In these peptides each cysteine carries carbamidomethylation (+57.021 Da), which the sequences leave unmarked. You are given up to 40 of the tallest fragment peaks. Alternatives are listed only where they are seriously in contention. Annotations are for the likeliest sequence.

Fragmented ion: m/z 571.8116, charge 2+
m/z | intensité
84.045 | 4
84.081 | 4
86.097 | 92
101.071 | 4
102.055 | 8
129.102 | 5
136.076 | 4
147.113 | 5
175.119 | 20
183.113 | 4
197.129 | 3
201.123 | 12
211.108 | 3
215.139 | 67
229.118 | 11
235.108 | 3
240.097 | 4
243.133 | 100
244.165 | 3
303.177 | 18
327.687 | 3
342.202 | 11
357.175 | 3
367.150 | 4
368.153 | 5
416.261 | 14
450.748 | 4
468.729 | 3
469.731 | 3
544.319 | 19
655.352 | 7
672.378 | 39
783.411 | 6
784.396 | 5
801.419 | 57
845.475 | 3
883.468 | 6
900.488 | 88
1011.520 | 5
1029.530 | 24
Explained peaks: 175.119 (y1 +R); 303.177 (y2 +Q); 416.261 (y3 +I); 544.319 (y4 +Q); 672.378 (y5 +Q); 801.419 (y6 +E); 900.488 (y7 +V); 450.748 (y7(2+)); 1029.530 (y8 +E); 243.133 (b2 +IE); 342.202 (b3 +V); 655.352 (y5-17); 783.411 (y6-18); 784.396 (y6-17); 883.468 (y7-17); 1011.520 (y8-18); 215.139 (a2); 201.123 (internal EV-28); 211.108 (internal EV-18); 229.118 (internal EV); 357.175 (internal VEQ); 84.045 (immonium E-18); 86.097 (immonium L/I); 101.071 (immonium Q); 102.055 (immonium E)
Ranking:
#1 IEVEQQIQR	confident, 99%
Chemical formula: C48H83N15O17 | Matched intensity: 92% | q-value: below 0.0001 | Protein match: Beta-mannosidase (NEZAVI_LOCUS14676, A0A9P0HRG0) | Location: 432-440 | Organism: Nezara viridula | Measured neutral mass: 1141.609 Da | Order taken from the database: none

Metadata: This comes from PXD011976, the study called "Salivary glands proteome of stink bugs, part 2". Species of origin: Nezara viridula. Proteolysis was carried out with trypsin. The data come from Q Exactive Plus.